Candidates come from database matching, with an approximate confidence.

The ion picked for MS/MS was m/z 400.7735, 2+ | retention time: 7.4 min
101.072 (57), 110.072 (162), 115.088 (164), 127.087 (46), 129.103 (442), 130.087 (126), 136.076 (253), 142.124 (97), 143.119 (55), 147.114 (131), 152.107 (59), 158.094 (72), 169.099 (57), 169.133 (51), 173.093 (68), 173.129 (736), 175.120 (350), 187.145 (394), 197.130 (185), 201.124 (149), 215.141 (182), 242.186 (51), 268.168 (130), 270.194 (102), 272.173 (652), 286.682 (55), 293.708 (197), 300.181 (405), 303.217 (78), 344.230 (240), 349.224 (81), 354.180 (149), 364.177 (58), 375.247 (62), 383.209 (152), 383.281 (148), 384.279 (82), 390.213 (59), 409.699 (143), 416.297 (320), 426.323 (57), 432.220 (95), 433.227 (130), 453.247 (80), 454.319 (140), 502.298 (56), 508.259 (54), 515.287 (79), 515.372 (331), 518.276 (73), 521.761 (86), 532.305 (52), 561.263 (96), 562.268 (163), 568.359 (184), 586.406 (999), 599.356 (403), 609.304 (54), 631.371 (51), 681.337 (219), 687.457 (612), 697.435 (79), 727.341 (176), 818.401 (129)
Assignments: 175.120: y1 +R, 303.217: y2 +K, 416.297: y3 +I, 515.372: y4 +V, 586.406: y5 +A, 293.708: y5^2+, 687.457: y6 +T, 344.230: y6^2+, 215.141: b2 +LT, 158.094: y1-17, 197.130: b2-18, 268.168: b3-18, 187.145: a2
Peptide: LTAVIKR 0.99
PTMs: none
Chemical formula: C36H69N11O9
Theoretical neutral mass: 799.5280 Da
Bonds covered: 6 of 6
Species: Acididesulfobacillus acetoxydans
Measured neutral mass: 799.532 Da
Looks chimeric with: AAQLHYQGTGR, charge 3, m/z 401.21; its peaks: 390.213: y4, 518.276: y5, 681.337: y6, 818.401: y7

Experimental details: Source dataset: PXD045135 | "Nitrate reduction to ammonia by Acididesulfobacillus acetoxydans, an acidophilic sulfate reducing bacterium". This one is from Acididesulfobacillus acetoxydans. Recorded for this sample: strain: DSM 29876; material: cells; medium: anoxic basal medium with glycerol and yeast extract; time: mid-exponential phase; treatment: nitrate as electron acceptor (20 mM nitrate). The protein sample was treated with trypsin for digestion. Recorded with HCD fragmentation (instrument: Orbitrap Exploris 480).